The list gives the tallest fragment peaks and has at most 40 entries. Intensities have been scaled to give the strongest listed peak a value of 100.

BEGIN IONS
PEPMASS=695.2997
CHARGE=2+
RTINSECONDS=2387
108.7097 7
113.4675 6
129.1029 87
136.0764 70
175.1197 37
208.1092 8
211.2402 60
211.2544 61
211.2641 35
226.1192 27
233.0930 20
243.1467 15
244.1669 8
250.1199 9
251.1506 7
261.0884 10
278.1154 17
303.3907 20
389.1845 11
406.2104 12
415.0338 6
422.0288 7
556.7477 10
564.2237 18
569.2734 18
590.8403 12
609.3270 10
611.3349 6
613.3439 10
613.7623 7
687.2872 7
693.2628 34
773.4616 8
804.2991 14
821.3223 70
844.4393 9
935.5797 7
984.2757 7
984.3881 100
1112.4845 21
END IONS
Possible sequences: {"YNKYQEC[Carbamidomethyl]NDR": "99%"}
Modified residues: carbamidomethylation on C7; Calculated mass: 1388.5779 Da; Error: +5.0 ppm; Backbone bonds with an ion: 7 of 9; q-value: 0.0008; Neutral mass: 1388.585 Da; Termini: one end was not made by the enzyme
Peak identities:
136.08 imm. Y
175.12 y1
243.15 internal NK
250.12 a2
261.09 b2-NH3
278.12 b2
389.18 b3-NH3
406.21 b3
556.75 y8++
564.22 y4
569.27 b4
613.76 y9++
693.26 y5
804.30 y6-NH3
821.32 y6
984.39 y7
1112.48 y8

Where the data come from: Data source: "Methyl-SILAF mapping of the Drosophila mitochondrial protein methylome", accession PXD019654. Sampled organism(s): Drosophila melanogaster. Digestion protease: trypsin. The technique used to fragment the peptides was HCD.